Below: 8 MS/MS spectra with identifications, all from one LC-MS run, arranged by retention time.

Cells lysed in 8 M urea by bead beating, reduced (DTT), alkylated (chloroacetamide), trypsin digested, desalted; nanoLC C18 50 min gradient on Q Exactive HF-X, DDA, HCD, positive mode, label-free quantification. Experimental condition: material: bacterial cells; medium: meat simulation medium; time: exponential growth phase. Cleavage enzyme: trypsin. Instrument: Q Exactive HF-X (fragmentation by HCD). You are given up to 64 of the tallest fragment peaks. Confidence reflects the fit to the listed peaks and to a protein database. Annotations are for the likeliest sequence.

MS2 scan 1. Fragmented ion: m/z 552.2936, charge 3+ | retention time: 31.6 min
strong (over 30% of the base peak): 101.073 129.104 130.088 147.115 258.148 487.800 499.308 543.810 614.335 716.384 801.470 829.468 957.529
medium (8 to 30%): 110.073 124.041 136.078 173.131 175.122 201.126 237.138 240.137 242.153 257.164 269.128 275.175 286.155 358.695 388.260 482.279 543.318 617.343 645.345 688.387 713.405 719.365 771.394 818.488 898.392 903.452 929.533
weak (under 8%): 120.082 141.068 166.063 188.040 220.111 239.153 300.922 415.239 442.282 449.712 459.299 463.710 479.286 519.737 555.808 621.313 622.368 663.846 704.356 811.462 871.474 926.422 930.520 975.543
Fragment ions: y1 +R (175.12) | y9++ (555.81) | y11++ +TD (663.85) | y13++ +SQ (771.39) | b2 +LS (201.13) | y12-NH3++ (719.37) | a2 (173.13) | imm(Q) (101.07) | imm(H) (110.07)
Matches:
1) LSQTDHEKVEEALR (confidence 90%)
Further peaks fit a co-eluting peptide: ERPVYALQK (2+, m/z 552.32): y1 (147.12) | y2 (275.18) | b2 (286.16) | y3 (388.26) | y4 (459.30) | b4 (482.28) | y5 (622.37) | b5 (645.35) | b6 (716.38) | y7 (818.49) | b7 (829.47) | b8 (957.53)

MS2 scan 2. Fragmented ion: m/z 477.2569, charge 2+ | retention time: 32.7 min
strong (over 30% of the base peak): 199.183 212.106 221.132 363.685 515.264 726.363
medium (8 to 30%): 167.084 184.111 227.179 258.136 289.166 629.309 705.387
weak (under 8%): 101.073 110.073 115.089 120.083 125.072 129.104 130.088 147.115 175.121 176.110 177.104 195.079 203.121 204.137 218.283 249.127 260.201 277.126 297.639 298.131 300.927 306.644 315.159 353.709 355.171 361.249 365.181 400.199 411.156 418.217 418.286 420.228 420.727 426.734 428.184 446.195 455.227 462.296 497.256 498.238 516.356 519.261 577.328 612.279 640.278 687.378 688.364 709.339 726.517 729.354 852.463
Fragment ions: y1 +K (147.12) | y2 +I (260.20) | y3 +T (361.25) | y4 +T (462.30) | y5 +D (577.33) | y5++ (289.17) | y6 +Q (705.39) | y7 +F (852.46) | y7++ (426.73) | b2 +TF (249.13) | y1-H2O (129.10) | y1-NH3 (130.09) | y6-H2O (687.38) | y6-NH3 (688.36) | y7-NH3++ (418.22) | a2 (221.13) | imm(Q) (101.07) | imm(F) (120.08)
Matches:
1) TFQDTTIK (confidence 99%)

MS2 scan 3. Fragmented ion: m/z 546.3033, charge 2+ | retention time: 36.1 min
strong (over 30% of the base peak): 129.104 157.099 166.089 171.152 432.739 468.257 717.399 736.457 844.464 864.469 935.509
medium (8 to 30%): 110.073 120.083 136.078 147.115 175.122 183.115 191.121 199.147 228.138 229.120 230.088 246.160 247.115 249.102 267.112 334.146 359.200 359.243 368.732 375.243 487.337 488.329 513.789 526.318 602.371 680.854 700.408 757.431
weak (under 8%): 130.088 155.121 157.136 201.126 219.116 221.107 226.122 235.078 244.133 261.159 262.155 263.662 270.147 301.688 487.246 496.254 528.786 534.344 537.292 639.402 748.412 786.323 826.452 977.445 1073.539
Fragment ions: y1 +R (175.12) | y2 +A (246.16) | y3 +I (359.24) | y5 +DK (602.37) | y5++ (301.69) | y6 +D (717.40) | y6++ (359.20) | y7 +F (864.47) | y7++ (432.74) | y8 +A (935.51) | y8++ (468.26) | b2 +GV (157.10) | b3 +A (228.14) | a2 (129.10) | internal-AF-CO (191.12) | internal-AF (219.12) | internal-DK (244.13) | internal-AFD (334.15) | imm(F) (120.08)
Matches:
1) GVAFDDKIAR (confidence 99%)

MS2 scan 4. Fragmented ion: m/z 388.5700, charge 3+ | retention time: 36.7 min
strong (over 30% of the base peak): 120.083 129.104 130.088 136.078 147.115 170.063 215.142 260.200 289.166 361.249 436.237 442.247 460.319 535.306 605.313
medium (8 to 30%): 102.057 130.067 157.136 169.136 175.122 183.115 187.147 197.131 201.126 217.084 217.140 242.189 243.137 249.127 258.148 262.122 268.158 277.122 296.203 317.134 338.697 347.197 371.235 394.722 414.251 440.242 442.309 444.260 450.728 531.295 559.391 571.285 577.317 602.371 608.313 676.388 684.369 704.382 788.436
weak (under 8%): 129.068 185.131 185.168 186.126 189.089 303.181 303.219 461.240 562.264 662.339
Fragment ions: y1 +K (147.12) | y2 +I (260.20) | y3 +T (361.25) | y4 +V (460.32) | y5 +V (559.39) | b4 (442.25) | b5 +Y (605.31) | b6 +V (704.38) | y1-H2O (129.10) | y1-NH3 (130.09) | y2-H2O (242.19) | y4-H2O (442.31) | b2-NH3++ (120.08) | a4 (414.25) | a5 (577.32) | a6 (676.39) | imm(E) (102.06) | imm(Y) (136.08)
Matches:
1) VRGEYVVTIK (confidence 99%)

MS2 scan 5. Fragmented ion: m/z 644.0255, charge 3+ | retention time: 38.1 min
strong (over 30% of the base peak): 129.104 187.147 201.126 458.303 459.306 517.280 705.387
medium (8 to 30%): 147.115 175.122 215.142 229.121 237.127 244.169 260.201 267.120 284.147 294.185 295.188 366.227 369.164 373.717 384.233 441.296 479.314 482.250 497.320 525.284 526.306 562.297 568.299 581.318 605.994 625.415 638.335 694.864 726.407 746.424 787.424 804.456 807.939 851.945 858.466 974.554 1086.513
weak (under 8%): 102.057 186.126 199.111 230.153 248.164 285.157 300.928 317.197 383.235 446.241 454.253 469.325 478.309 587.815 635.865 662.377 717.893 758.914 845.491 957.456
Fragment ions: y1 +K (147.12) | y2 +P (244.17) | y5 +PAN (526.31) | y13++ (662.38) | y14++ +Q (726.41) | y15++ +Y (807.94) | y16++ +T (858.47) | b2 +TI (215.14) | y1-H2O (129.10) | y14-NH3++ (717.89) | a2 (187.15) | imm(E) (102.06)
Matches:
1) TITYQSETGPVKVPANPK (confidence 90%)
Further peaks fit a co-eluting peptide: DLEGKVDAEEVTKAEAAR (3+, m/z 644.34): y1 (175.12) | b2 (229.12) | y3 (317.20) | y4 (446.24) | y5 (517.28) | y7 (746.42) | y8 (845.49) | b10 (1086.51)

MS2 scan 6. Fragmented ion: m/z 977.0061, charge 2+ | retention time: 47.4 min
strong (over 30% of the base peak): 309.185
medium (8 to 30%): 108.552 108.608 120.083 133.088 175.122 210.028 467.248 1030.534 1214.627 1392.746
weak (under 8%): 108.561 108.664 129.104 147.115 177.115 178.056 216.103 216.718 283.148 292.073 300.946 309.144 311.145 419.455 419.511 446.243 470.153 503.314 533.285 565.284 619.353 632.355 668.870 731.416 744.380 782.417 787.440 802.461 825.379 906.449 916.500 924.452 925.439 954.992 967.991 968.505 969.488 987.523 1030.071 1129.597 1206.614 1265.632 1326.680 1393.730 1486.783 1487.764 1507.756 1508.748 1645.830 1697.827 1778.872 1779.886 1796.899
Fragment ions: y1 +R (175.12) | y4 +AAE (446.24) | y7 +VIE (787.44) | y8 +E (916.50) | y9 +A (987.52) | y14 (1486.78) | b2 +FY (311.15) | b3 +R (467.25) | b11 (1265.63) | b13 +IE (1507.76) | b16 +AAE (1778.87) | a2 (283.15) | precursor-H2O++ (967.99) | precursor-NH3++ (968.51) | imm(F) (120.08) | b13 isotope (1508.75) | b16 isotope (1779.89)
Matches:
1) FYRPTATEAEVIEAAER (confidence 90%)

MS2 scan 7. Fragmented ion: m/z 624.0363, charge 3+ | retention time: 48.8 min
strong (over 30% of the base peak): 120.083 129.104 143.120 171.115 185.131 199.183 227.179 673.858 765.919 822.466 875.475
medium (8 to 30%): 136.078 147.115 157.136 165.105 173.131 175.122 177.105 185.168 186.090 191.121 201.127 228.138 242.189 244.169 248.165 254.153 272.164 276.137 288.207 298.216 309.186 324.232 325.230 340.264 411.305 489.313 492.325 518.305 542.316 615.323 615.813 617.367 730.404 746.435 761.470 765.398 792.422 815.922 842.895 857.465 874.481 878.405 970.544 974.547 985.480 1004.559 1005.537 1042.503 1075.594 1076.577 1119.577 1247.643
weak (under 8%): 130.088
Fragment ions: y1 +K (147.12) | y2 +T (248.17) | y4 +LQ (489.31) | y7 +SGK (761.47) | y9 +QD (1004.56) | y10 +D (1119.58) | y11 +Q (1247.64) | y12++ +V (673.86) | y13++ +I (730.40) | y14++ +A (765.92) | y15++ +L (822.47) | b2 +LI (227.18) | b3 +L (340.26) | b4 +A (411.31) | y1-H2O (129.10) | y1-NH3 (130.09) | y11-H2O++ (615.32) | y11-NH3++ (615.81) | a2 (199.18) | internal-ILA (298.22)
Matches:
1) LILAIVQDQDSGKLQTK (confidence 99%)
Further peaks fit a co-eluting peptide: GLTVEQVTELR (2+, m/z 622.85): b2 (171.12) | y1 (175.12) | b3 (272.16) | y2 (288.21) | y4 (518.31) | y5 (617.37) | y7 (874.48)

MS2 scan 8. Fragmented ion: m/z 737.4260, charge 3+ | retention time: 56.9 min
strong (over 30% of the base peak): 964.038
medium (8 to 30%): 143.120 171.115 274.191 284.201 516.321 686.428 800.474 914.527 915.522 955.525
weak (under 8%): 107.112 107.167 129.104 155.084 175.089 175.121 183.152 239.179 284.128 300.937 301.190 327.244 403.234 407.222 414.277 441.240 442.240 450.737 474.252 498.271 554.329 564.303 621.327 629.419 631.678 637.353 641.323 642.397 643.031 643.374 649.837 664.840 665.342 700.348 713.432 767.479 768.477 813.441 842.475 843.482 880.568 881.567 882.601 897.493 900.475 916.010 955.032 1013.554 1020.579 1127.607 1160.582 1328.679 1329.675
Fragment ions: y1 +R (175.12) | y2 +V (274.19) | y3 +E (403.23) | y4 +I (516.32) | y6 +GI (686.43) | y7 +N (800.47) | y17++ (964.04) | y17+++ (643.03) | y18++ +L (1020.58) | b2 +GL (171.12) | b3 +L (284.20) | y8-NH3 (897.49) | y17-H2O++ (955.03) | y17-NH3++ (955.53) | a2 (143.12) | internal-PG (155.08) | internal-PGYR (474.25) | internal-PGYRPE (700.35)
Matches:
1) GLLPGYRPELSLNNGIIEVR (confidence 90%)